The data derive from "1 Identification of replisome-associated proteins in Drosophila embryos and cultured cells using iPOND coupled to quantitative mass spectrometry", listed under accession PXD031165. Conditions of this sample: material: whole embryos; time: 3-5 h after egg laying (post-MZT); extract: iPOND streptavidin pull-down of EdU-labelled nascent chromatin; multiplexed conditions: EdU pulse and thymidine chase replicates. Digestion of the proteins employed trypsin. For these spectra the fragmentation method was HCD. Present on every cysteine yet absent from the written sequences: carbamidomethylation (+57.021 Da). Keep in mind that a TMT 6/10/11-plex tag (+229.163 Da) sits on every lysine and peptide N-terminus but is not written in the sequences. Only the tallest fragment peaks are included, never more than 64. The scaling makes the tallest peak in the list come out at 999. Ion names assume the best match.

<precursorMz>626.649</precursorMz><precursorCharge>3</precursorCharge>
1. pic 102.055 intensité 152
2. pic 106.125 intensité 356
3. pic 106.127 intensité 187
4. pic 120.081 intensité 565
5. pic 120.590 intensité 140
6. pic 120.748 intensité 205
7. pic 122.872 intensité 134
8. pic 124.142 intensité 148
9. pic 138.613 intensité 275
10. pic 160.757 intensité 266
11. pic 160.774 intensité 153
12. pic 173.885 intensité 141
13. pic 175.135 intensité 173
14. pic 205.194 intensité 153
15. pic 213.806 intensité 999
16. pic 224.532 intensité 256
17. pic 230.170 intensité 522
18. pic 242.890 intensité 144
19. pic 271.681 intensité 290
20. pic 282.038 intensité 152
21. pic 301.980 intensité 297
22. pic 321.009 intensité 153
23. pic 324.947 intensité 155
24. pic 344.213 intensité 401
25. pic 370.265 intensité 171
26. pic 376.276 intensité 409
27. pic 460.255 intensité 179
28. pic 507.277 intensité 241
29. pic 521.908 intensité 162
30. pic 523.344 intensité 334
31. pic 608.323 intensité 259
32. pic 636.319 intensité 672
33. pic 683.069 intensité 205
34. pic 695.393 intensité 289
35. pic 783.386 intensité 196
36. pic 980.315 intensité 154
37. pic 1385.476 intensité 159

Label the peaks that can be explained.
102.055 immonium E, 120.081 immonium F, 230.170 tag ion, 344.213 b1, 376.276 y1, 507.277 b2, 523.344 y2, 608.323 a3, 636.319 b3, 695.393 y4, 783.386 b4

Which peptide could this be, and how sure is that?
NYEFEGDVGDFK
Probability correct: 0.99

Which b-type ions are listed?
b1, b2, b3 and b4.

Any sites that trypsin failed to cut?
It has none.

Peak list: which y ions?
y1, y2 and y4.